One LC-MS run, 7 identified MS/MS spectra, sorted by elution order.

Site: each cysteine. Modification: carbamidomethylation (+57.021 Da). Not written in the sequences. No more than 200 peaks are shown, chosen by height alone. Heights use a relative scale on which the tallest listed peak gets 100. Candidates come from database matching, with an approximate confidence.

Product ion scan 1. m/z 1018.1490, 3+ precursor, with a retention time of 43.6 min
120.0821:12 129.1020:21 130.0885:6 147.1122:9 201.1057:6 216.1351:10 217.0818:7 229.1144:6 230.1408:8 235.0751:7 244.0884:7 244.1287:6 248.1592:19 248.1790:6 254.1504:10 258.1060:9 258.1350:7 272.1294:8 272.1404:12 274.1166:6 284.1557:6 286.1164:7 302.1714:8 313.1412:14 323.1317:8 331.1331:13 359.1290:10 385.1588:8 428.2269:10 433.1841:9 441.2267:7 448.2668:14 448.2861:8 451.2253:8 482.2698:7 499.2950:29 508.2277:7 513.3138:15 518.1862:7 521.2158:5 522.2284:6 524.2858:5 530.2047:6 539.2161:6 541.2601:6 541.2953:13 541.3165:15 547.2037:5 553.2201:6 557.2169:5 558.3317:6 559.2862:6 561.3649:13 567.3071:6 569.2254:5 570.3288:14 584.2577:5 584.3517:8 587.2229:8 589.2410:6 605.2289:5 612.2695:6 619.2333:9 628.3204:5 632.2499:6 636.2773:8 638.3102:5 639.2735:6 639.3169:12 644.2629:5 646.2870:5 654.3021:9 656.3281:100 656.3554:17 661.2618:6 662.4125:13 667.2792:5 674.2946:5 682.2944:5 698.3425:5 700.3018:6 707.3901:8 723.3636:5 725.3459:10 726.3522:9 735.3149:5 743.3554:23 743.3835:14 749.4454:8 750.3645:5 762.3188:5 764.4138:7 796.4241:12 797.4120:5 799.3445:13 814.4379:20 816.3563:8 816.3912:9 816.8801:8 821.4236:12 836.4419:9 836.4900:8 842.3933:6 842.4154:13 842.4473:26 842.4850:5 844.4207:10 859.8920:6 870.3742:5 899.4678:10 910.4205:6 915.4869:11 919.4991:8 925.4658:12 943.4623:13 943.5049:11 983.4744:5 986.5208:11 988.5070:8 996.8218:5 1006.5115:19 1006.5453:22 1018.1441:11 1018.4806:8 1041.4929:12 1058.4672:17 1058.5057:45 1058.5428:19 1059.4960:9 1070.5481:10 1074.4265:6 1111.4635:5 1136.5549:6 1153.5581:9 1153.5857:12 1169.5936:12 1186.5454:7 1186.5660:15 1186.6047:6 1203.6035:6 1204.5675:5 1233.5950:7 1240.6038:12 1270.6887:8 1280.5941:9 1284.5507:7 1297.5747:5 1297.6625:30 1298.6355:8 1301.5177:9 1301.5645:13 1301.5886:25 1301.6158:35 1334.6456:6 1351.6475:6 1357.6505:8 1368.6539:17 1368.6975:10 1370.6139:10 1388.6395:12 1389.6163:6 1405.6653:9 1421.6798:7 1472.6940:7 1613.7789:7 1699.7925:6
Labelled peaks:
- 656.3281: b6
- 1058.5057: b10
- 842.4473: b8
- 1301.5886: b12
- 743.3554: b7
- 1006.5453: y10-CH4SO
- 129.1020: y1-H2O
- 248.1592: y2
- 513.3138: a5
- 541.3165: b5
- 1186.5660: b11
- 662.4125: y6
- 561.3649: y5
- 272.1404: b2
- 1388.6395: b13
- 925.4658: b9-H2O
- 639.3169: b6-NH3
- 1041.4929: b10-NH3
- 943.5049: b9
- 428.2269: b4
- 1070.5481: y10
- 1370.6139: b13-H2O
- 725.3459: b7-H2O
- 726.3522: b7-H2O isotope
- 147.1122: y1
- 816.3912: b15++
- 749.4454: y7
- 836.4900: y8
- 302.1714: int(STL)
- 448.2861: y4
- 1284.5507: b12-NH3
- 1233.5950: y11
- 1613.7789: b15-H2O
- 1421.6798: y13
- 130.0885: y1-NH3
- 910.4205: b17++
- 1334.6456: y12
- 859.8920: b16++
- 996.8218: prec-CH4SO+++
- 750.3645: b14-NH3++
- 524.2858: b5-NH3
Peptide candidates: {"RDGVLDSVTDQDSKDSTYSM[Oxidation]SSTLSLTK": "high"}
Bond coverage: 22 of 27
Residues the ladder does not order: R1-D2, G3-V4, K14-D15, S19-M20, S25-L26

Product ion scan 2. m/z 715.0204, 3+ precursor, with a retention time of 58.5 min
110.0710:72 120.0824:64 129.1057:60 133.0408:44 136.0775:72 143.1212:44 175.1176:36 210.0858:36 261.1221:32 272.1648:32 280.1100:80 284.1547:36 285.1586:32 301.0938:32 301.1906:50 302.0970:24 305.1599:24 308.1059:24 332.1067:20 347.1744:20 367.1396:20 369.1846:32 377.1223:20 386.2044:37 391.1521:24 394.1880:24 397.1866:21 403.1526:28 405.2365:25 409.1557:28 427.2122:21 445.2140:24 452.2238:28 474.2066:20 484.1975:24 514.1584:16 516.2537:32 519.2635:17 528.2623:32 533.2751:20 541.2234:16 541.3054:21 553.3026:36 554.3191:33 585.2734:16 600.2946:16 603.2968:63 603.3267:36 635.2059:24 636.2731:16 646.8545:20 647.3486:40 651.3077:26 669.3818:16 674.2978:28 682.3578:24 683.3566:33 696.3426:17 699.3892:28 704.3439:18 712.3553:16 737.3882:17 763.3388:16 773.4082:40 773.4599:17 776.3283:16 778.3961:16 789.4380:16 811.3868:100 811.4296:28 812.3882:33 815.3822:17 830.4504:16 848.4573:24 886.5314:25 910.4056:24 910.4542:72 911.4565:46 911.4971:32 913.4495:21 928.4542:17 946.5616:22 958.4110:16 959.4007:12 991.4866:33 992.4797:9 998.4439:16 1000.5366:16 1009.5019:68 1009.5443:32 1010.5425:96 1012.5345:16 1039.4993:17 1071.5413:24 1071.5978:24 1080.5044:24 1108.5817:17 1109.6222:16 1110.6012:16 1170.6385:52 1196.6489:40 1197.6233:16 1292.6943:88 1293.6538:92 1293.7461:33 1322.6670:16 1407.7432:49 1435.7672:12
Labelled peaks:
- 811.3868: y6
- 1292.6943: y11
- 910.4542: y7
- 136.0775: immonium Y
- 120.0824: immonium F
- 911.4565: y7 isotope
- 133.0408: immonium C(cam)
- 175.1176: y1
- 553.3026: y4
- 812.3882: y6 isotope
- 301.0938: b3-H2O
- 1009.5443: y8
- 682.3578: y5
- 397.1866: y6-H2O++
- 646.8545: y11++
- 1108.5817: y9
- 830.4504: y15-H2O++
Peptide candidates: {"ASCFTGLNPSVVVEEYSKR": "fairly high"}
Bond coverage: 8 of 18
Residues the ladder does not order: A1-N8, P9-S10, Y16-K18

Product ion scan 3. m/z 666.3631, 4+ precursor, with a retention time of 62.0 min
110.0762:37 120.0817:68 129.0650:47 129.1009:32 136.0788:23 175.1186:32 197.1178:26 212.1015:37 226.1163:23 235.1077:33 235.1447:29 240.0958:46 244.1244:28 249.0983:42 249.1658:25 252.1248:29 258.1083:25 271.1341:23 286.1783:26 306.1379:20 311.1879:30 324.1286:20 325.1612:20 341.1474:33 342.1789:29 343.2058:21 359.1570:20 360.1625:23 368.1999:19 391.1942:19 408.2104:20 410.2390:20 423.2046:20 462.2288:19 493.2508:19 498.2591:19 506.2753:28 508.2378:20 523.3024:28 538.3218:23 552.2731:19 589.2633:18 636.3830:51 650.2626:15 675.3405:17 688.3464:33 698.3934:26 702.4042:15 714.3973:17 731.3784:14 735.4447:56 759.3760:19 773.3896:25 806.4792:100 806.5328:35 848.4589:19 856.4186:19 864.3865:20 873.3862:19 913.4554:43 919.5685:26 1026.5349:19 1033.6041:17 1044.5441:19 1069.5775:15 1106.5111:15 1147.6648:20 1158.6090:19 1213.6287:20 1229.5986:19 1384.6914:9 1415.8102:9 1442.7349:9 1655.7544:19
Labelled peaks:
- 806.4792: y7
- 735.4447: y6
- 636.3830: y5
- 240.0958: b2-H2O
- 341.1474: b3-H2O
- 175.1186: y1
- 342.1789: int(LNN)
- 506.2753: y4-NH3
- 523.3024: y4
- 919.5685: y8
- 286.1783: int(ATL)
- 258.1083: b2
- 343.2058: y3-NH3
- 359.1570: b3
- 410.2390: int(PAVAA)
- 1147.6648: y10
- 1033.6041: y9
- 1415.8102: y13-NH3
- 1384.6914: b14-H2O
Peptide candidates: {"EQTLGPEHPAVAATLNNLAVLYGKR": "fairly high"}
Bond coverage: 10 of 24
Residues the ladder does not order: E1-Q2, L4-L15, Y22-K24

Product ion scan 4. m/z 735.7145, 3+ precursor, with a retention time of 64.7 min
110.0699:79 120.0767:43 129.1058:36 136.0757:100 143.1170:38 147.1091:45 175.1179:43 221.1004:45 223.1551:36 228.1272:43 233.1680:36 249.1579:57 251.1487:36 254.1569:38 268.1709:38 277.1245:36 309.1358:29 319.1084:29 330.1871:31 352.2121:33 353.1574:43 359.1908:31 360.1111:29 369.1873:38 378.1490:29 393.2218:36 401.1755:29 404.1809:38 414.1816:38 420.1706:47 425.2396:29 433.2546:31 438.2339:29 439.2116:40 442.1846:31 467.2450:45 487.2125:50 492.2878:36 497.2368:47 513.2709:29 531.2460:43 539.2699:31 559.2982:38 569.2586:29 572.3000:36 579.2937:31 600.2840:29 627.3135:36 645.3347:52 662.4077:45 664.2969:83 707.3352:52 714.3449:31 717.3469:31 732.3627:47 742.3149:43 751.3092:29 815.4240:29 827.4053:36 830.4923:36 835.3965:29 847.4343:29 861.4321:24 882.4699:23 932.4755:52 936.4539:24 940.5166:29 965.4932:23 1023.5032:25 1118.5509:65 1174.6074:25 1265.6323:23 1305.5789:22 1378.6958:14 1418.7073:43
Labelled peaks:
- 136.0757: immonium Y
- 110.0699: immonium H
- 1118.5509: y10
- 932.4755: y8
- 487.2125: b4
- 175.1179: y1
- 353.1574: int(ASGH)
- 359.1908: y5++
- 579.2937: b10-NH3++
- 940.5166: b8
- 1174.6074: b10
- 861.4321: y7
- 965.4932: y17-H2O++
- 1265.6323: y11
- 1378.6958: y12
Peptide candidates: {"KENDILNIFSVASGHLYER": "high"}
Bond coverage: 9 of 18
Residues the ladder does not order: K1-D4, I5-N7, S13-G14, H15-E18

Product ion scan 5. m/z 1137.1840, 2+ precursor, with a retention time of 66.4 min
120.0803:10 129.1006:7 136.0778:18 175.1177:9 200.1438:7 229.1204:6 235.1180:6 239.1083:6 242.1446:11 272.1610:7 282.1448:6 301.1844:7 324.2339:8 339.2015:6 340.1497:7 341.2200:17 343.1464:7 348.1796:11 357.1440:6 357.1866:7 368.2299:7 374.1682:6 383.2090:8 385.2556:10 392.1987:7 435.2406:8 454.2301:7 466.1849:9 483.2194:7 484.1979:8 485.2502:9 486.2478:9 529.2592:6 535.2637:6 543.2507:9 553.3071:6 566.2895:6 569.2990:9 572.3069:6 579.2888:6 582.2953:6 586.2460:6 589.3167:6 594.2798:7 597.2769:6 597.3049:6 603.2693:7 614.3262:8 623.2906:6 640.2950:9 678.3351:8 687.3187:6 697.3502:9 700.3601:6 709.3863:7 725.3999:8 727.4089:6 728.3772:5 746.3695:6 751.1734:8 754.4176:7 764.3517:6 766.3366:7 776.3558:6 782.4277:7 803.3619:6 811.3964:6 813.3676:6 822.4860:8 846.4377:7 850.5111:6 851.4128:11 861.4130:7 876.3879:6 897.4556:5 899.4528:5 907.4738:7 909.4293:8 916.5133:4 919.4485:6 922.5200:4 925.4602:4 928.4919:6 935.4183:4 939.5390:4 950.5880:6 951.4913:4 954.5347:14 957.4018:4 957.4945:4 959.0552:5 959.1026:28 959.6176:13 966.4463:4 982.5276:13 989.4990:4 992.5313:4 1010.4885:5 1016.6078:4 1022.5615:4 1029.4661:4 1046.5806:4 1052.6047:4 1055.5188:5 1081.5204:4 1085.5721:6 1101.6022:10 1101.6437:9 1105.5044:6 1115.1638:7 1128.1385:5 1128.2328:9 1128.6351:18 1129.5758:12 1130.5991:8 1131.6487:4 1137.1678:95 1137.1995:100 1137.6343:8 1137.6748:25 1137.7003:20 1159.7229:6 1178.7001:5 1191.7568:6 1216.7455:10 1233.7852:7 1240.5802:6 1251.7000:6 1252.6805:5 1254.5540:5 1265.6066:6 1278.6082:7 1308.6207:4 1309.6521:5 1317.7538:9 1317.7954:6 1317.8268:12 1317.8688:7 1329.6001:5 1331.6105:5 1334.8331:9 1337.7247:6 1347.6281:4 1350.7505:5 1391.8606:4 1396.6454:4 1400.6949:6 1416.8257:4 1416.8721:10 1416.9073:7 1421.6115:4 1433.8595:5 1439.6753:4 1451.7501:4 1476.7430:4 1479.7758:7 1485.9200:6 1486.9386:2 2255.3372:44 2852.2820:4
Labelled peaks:
- 959.1026: y18++
- 1416.8721: y13-NH3
- 1216.7455: y11-NH3
- 385.2556: y3
- 175.1177: y1
- 1334.8331: y12
- 484.1979: b5-NH3
- 822.4860: b8-H2O
- 614.3262: b6
- 368.2299: y3-NH3
- 483.2194: b5-H2O
- 1233.7852: y11
- 709.3863: b7-H2O
- 340.1497: b3-NH3
- 850.5111: y7-NH3
- 950.5880: y18-NH3++
- 1317.7954: y12-NH3
- 1159.7229: y10-NH3
- 597.2769: b6-NH3
- 727.4089: b7
- 939.5390: b9
- 1016.6078: y19++
- 922.5200: b9-NH3
Peptide candidates: {"QLDSGLLLVTGPLVINRVPLR": "fairly high"}
Bond coverage: 8 of 20
Residues the ladder does not order: Q1-L2, S4-L6, L8-V9, G11-V18, P19-L20

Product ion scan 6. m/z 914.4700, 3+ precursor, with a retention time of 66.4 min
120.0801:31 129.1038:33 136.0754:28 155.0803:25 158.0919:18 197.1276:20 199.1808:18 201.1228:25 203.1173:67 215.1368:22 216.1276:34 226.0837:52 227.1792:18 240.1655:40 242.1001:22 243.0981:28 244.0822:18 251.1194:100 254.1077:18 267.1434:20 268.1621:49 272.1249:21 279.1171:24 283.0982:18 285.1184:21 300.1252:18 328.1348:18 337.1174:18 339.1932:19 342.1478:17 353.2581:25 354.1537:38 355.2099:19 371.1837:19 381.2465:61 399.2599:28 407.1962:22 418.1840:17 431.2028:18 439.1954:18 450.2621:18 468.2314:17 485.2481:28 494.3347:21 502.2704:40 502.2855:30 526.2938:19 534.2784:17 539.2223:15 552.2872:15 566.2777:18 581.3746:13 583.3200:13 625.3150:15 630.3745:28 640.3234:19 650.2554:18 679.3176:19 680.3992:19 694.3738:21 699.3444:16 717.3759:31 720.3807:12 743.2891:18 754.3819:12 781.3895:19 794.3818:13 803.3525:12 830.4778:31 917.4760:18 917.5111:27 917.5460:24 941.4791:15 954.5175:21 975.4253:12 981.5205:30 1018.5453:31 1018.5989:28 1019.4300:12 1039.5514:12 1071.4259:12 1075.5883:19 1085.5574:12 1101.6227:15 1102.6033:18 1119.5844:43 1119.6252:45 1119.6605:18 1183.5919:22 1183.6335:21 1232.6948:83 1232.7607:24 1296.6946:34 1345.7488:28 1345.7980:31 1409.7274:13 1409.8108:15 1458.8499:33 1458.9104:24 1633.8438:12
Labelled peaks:
- 251.1194: a2
- 1232.6948: y11-CH4SO
- 1119.6252: y10-CH4SO
- 1296.6946: y11
- 120.0801: immonium F
- 981.5205: y8
- 630.3745: y5-CH4SO
- 279.1171: b2
- 694.3738: y5
- 1183.6335: y10
- 781.3895: y6
- 566.2777: y4
- 158.0919: y1-NH3
- 650.2554: b5
- 1101.6227: y21-H2O++
- 1409.8108: y12
Peptide candidates: {"FMENQGASSPGILILTTSLSKPFM[Oxidation]R": "fairly high"}
Bond coverage: 9 of 24
Residues the ladder does not order: F1-M2, E3-Q5, G6-L13, S18-L19, P22-R25

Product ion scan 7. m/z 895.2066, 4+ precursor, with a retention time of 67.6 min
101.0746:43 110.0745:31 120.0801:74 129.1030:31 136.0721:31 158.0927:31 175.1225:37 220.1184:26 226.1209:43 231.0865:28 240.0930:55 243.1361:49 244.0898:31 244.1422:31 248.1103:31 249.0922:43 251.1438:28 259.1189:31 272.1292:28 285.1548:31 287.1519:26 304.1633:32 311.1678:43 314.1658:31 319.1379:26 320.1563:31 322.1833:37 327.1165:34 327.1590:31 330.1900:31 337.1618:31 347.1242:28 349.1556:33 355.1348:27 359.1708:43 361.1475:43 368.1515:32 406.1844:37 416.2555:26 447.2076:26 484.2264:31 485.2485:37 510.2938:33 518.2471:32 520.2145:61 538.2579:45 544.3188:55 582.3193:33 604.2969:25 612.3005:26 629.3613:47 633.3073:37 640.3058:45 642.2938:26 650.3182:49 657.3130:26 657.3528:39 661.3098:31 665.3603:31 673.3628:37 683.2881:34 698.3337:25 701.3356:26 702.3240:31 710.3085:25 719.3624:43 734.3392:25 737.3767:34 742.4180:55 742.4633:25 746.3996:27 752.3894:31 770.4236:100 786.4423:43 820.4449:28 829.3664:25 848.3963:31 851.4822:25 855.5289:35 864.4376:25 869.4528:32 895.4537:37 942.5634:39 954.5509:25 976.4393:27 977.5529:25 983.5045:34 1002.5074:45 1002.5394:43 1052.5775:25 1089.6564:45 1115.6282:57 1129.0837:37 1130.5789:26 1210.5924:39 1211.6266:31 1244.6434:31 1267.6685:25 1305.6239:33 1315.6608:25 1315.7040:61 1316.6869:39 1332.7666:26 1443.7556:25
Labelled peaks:
- 770.4236: y13-NH3++
- 1315.7040: y11
- 520.2145: b5-NH3
- 544.3188: y4
- 650.3182: b6
- 1002.5074: y8
- 786.4423: y6
- 673.3628: y5
- 633.3073: b6-NH3
- 1305.6239: b12-NH3
- 337.1618: b3
- 158.0927: y1-NH3
- 248.1103: b2-H2O
- 848.3963: b8-NH3
- 1244.6434: y10
- 976.4393: b9-H2O
- 416.2555: y3
- 1443.7556: y12
Peptide candidates: {"QHAEALSQEQSITDSAVEPLKAELSELEQQIR": "fairly high"}
Bond coverage: 10 of 31
Residues the ladder does not order: Q1-A3, E4-L6, S7-L20, E23-L24, S25-E26, Q30-R32

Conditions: Material from Mus musculus was analysed. The study seeks interaction partners of the testis serine protease PRSS37. GFP immunoprecipitations from testis lysates of PRSS37-EGFP knock-in heterozygous mice (three) were compared with those from pAcr-EGFP transgenic mice (three), which served as negative controls for nonspecific binding to anti-GFP beads. Testis lysates immunoprecipitated with anti-GFP mAb magnetic beads; SDS elution, TCA precipitation, reduction/alkylation, trypsin digestion; nanoLC C18 90 min gradient on TripleTOF 5600, IDA mode. The sample: material: testis; genotype: PRSS37-EGFP knock-in heterozygous; extract: anti-GFP immunoprecipitation. The proteins had been digested by trypsin. MS/MS acquired on TripleTOF 5600.